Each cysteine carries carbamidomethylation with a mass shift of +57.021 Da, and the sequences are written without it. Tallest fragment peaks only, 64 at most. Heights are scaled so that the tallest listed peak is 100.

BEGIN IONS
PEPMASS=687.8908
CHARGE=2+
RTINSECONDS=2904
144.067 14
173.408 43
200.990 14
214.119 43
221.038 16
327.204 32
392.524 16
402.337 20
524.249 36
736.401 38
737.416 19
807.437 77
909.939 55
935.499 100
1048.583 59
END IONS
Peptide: VNLLQALVSFDR (confidence 0.99)
Calculated monoisotopic mass: 1373.7667 Da; Mass error: +0.3 ppm; Matched intensity: 66%; Cleavages seen: 6 of 11; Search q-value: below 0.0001; Neutral mass: 1373.767 Da; Order not fixed by the main ion series: V1-N2, L7-V8, S9-R12
Peak assignments: {"935.499": "y8+", "807.437": "y7+", "1048.583": "y9+", "214.119": "b2+", "736.401": "y6+", "524.249": "y4+", "327.204": "b3+"}

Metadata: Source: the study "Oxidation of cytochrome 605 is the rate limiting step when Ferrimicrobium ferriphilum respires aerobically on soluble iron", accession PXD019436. The sample originates from Ferrimicrobium acidiphilum DSM 19497. Sample details: strain: DSM 19497; material: cells. Digestion protease: trypsin. Note that the data were acquired on Orbitrap Fusion with HCD fragmentation.